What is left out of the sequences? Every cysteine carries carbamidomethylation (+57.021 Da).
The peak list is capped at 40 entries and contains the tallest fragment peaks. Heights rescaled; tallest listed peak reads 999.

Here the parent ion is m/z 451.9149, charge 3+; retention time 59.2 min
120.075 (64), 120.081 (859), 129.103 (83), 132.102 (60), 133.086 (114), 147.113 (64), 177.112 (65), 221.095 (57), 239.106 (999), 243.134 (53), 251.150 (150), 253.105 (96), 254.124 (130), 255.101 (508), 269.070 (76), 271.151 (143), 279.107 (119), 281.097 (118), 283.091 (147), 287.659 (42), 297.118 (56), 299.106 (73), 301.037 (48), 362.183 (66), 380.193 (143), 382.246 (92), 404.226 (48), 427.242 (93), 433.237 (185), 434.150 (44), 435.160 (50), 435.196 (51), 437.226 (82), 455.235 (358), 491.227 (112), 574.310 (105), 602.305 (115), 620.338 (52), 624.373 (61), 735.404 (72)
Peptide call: NRPSFQEIHLL
Reliability: almost certain
Molecular formula: C61H96N18O17
Mass error: +2.1 ppm
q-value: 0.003
Protein match: Discoidin domain-containing receptor 2 (DDR2, Q16832)
Residues: 838-848
Labelled peaks:
120.075 64 n/a
120.081 859 immonium F
129.103 83 n/a
132.102 60 y1
133.086 114 n/a
147.113 64 n/a
177.112 65 n/a
221.095 57 n/a
239.106 999 n/a
243.134 53 n/a
251.150 150 n/a
253.105 96 n/a
254.124 130 b2-NH3
255.101 508 n/a
269.070 76 n/a
271.151 143 b2
279.107 119 n/a
281.097 118 n/a
283.091 147 n/a
287.659 42 n/a
297.118 56 n/a
299.106 73 n/a
301.037 48 n/a
362.183 66 internal EIH-H2O
380.193 143 internal EIH
382.246 92 y3
404.226 48 n/a
427.242 93 a4
433.237 185 n/a
434.150 44 n/a
435.160 50 n/a
435.196 51 n/a
437.226 82 b4-H2O
455.235 358 b4
491.227 112 n/a
574.310 105 a5
602.305 115 b5
620.338 52 n/a
624.373 61 y5
735.404 72 y6-NH3

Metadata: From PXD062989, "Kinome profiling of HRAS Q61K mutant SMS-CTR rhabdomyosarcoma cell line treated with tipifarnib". The material is from Homo sapiens. Conditions of this sample: strain: SMS-CTR; material: rhabdomyosarcoma cell line; genotype: HRAS Q61K mutant; extract: multiplexed kinase inhibitor bead enrichment. Proteins were proteolysed with trypsin. Instrument and fragmentation method: Q Exactive HF, HCD.